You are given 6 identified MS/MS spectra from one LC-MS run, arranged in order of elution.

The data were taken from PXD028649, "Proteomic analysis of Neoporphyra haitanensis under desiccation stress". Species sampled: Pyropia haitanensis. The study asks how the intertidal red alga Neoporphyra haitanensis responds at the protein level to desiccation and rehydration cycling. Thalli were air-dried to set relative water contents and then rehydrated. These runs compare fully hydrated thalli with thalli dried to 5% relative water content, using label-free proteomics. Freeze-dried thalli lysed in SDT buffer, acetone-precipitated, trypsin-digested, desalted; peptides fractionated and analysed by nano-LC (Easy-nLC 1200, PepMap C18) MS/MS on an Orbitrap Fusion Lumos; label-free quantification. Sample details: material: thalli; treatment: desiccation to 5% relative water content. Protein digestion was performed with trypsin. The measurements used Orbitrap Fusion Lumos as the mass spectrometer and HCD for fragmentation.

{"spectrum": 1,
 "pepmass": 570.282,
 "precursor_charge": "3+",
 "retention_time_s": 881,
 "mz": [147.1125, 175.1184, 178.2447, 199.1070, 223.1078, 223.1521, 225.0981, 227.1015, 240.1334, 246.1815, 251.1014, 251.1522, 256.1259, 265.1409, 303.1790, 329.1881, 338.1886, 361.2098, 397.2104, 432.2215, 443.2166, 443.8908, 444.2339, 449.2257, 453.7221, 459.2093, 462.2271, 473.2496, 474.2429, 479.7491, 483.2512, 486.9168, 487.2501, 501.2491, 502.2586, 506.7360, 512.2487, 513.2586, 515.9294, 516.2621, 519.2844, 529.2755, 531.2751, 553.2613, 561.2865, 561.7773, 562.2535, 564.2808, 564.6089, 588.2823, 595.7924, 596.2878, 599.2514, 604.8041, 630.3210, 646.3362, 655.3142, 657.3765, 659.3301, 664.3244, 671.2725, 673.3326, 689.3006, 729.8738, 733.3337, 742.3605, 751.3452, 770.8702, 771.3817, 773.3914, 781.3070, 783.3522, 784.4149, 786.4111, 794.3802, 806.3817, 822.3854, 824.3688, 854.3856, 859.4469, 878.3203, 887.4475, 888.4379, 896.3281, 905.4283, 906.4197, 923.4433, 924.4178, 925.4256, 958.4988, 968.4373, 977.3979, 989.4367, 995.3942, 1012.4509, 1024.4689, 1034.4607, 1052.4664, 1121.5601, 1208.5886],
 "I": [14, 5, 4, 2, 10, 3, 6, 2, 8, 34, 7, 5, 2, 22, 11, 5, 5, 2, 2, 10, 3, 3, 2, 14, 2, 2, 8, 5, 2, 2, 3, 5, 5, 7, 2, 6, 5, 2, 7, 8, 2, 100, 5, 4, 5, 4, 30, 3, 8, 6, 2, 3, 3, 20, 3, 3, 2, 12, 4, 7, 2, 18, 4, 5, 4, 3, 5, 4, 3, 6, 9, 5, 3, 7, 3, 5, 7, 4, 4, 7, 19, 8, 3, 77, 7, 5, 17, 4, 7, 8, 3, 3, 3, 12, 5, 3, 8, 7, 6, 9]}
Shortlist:
* YSLHSYATEKPEGAR, 0.99
Mods: none
Formula: C75H113N21O25
Theoretical neutral mass: 1707.8216 Da
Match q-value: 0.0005
Assignments: [(175.12, "y1"), (199.11, "internal-PE-28"), (223.11, "a2"), (225.10, "internal-HS"), (227.10, "internal-PE"), (251.10, "b2"), (251.15, "internal-LH"), (265.14, "y5^2"), (303.18, "y3"), (329.19, "y6^2"), (432.22, "y4"), (444.23, "y8^2"), (449.23, "y12^3"), (473.25, "a4"), (479.75, "y9^2"), (486.92, "y13^3"), (487.25, "y13^3 13C"), (501.25, "b4"), (512.25, "y5-17"), (515.93, "y14^3"), (516.26, "y14^3 13C"), (529.28, "y5"), (561.29, "y10^2"), (564.28, "parent-18^3"), (564.61, "parent-17^3"), (588.28, "b5"), (595.79, "y11-18^2"), (596.29, "y11-17^2"), (604.80, "y11^2"), (657.38, "y6"), (664.32, "y12-18^2"), (673.33, "y12^2"), (729.87, "y13^2"), (733.33, "b6-18"), (751.35, "b6"), (773.39, "y14^2"), (786.41, "y7"), (822.39, "b7"), (887.45, "y8"), (905.43, "b8-18"), (923.44, "b8"), (958.50, "y9"), (1034.46, "b9-18"), (1052.47, "b9"), (1121.56, "y10"), (1208.59, "y11")]

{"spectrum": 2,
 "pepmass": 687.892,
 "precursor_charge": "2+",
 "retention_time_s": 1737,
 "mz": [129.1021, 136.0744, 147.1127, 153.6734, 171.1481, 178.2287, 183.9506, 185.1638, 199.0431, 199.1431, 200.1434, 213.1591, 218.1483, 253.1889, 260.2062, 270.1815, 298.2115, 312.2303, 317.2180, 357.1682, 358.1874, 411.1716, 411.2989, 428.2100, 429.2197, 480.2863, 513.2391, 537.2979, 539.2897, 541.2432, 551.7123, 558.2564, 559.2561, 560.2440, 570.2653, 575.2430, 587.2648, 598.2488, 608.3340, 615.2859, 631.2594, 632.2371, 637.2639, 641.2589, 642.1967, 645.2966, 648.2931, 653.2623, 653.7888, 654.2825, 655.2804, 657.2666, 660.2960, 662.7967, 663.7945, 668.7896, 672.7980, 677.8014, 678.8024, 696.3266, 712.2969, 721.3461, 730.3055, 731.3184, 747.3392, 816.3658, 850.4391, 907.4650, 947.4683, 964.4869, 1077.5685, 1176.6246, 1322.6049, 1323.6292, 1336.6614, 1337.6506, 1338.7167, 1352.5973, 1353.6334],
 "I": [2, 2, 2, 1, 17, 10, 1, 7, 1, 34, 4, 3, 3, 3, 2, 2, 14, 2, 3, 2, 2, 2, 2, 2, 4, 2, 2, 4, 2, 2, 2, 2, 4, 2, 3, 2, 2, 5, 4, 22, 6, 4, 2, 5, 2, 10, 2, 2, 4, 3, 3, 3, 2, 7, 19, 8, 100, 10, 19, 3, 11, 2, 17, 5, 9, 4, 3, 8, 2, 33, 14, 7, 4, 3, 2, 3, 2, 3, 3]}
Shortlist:
* VVVLGGGNAAGYVAK, 0.99
Mods: none
Formula: C62H103N17O18
Theoretical neutral mass: 1373.7667 Da
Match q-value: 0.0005
Source protein: Uncharacterized protein (I4F81_001982, A0ACC3BPG3)
Assignments: [(129.10, "y1-18"), (136.07, "immonium Y"), (147.11, "y1"), (171.15, "a2"), (199.14, "b2"), (218.15, "y2"), (270.18, "internal-VLG"), (298.21, "b3"), (312.23, "internal-VVL"), (317.22, "y3"), (411.30, "b4"), (480.29, "y4"), (537.30, "y5"), (539.29, "y12^2"), (608.33, "y6"), (850.44, "y9"), (907.47, "y10"), (947.47, "y11-17"), (964.49, "y11"), (1077.57, "y12"), (1176.62, "y13")]

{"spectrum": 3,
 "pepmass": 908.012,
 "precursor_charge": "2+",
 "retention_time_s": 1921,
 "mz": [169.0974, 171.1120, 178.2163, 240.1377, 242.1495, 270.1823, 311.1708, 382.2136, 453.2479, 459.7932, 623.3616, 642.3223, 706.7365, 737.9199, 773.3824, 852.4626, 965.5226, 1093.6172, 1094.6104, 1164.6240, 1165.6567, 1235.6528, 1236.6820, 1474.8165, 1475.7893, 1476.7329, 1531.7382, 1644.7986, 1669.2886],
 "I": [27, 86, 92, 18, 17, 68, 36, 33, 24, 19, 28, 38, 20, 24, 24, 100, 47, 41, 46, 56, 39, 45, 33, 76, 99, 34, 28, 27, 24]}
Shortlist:
* AVVAPAAAAGALPIHEAASK, 0.90
Mods: none
Formula: C81H135N23O24
Theoretical neutral mass: 1814.0050 Da
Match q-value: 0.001
Source protein: Uncharacterized protein (I4F81_011733, A0ACC3CG36)
Assignments: [(169.10, "internal-AP"), (171.11, "b2"), (242.15, "internal-GAL"), (270.18, "b3"), (311.17, "internal-APAA"), (642.32, "y6"), (852.46, "y8"), (965.52, "y9"), (1093.62, "y11"), (1164.62, "y12"), (1235.65, "y13"), (1474.82, "y16")]

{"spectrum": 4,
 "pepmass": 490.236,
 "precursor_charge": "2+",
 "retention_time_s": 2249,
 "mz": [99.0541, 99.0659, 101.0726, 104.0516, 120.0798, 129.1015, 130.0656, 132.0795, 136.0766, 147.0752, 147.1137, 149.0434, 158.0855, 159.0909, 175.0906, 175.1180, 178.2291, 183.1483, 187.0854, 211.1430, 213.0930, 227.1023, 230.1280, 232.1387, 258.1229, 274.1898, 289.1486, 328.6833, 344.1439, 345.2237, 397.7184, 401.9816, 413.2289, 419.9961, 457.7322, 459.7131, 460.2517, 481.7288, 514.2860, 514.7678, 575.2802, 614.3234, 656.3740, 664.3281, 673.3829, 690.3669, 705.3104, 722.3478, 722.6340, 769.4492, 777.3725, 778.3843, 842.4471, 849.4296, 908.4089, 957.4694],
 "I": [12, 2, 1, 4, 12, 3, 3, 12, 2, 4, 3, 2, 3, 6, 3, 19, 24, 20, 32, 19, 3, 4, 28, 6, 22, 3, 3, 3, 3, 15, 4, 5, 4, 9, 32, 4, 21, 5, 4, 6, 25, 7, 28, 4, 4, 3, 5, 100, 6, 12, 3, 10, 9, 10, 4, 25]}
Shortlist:
* AWFDDAVR, 0.99
Mods: none
Formula: C45H62N12O13
Theoretical neutral mass: 978.4559 Da
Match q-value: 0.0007
Source protein: Uncharacterized protein (I4F81_001995, A0ACC3BN28)
Assignments: [(120.08, "immonium F"), (159.09, "immonium W"), (175.12, "y1"), (230.13, "a2"), (258.12, "b2"), (274.19, "y2"), (345.22, "y3"), (460.25, "y4"), (481.73, "parent-17^2"), (575.28, "y5"), (705.31, "y6-17"), (722.35, "y6"), (908.41, "y7")]

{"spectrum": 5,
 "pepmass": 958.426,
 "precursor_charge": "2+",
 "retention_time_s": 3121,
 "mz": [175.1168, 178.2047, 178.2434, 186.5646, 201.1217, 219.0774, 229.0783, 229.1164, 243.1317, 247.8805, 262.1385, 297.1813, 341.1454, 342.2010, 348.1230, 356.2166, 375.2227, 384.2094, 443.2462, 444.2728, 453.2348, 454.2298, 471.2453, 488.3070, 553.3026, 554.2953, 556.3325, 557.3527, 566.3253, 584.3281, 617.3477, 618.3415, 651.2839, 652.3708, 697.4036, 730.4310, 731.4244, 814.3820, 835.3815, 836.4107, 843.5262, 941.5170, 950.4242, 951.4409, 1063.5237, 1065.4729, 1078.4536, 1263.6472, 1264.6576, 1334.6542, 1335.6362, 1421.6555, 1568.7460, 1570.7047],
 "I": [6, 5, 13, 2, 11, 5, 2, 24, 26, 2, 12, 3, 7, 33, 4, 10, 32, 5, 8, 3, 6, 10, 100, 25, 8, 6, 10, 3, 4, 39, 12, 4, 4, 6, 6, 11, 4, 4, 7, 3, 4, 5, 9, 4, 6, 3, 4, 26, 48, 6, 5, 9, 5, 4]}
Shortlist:
* AM[Oxidation]EFSGDVIDALSMEER, 0.90
Mods: oxidation on M2
Formula: C79H126N20O31S2
Theoretical neutral mass: 1914.8339 Da
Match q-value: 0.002
Source protein: Uncharacterized protein (I4F81_005985, A0ACC3BZZ0)
Assignments: [(175.12, "y1"), (219.08, "b2"), (348.12, "b3"), (651.28, "y5"), (835.38, "y7"), (950.42, "y8"), (1063.52, "y9"), (1421.66, "y13"), (1568.75, "y14")]

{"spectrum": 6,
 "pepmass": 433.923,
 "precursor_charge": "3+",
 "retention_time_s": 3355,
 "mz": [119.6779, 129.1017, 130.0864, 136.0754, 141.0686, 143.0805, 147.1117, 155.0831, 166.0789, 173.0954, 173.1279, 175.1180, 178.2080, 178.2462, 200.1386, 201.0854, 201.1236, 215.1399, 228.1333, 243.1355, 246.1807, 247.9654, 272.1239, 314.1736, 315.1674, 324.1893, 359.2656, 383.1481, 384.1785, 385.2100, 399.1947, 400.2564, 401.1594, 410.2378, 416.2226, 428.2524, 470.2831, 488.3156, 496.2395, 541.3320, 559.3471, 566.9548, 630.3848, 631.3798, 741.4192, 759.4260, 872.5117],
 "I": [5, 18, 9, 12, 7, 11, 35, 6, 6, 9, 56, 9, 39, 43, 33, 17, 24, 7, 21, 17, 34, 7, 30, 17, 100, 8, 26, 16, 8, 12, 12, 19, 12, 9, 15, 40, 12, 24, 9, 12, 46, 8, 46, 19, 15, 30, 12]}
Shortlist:
* SLNLLEAAELVK, 0.99
Mods: none
Formula: C58H102N14O19
Theoretical neutral mass: 1298.7446 Da
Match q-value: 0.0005
Assignments: [(129.10, "y1-18"), (130.09, "y1-17"), (143.08, "internal-AA"), (147.11, "y1"), (173.13, "a2"), (200.14, "internal-LN-28"), (201.12, "b2"), (215.14, "internal-LE-28"), (228.13, "internal-LN"), (243.14, "internal-LE"), (246.18, "y2"), (272.12, "internal-EAA"), (314.17, "internal-LEA"), (315.17, "b3"), (359.27, "y3"), (385.21, "internal-LEAA"), (400.26, "a4"), (410.24, "b4-18"), (428.25, "b4"), (488.32, "y4"), (541.33, "b5"), (559.35, "y5"), (630.38, "y6"), (741.42, "b7"), (759.43, "y7"), (872.51, "y8")]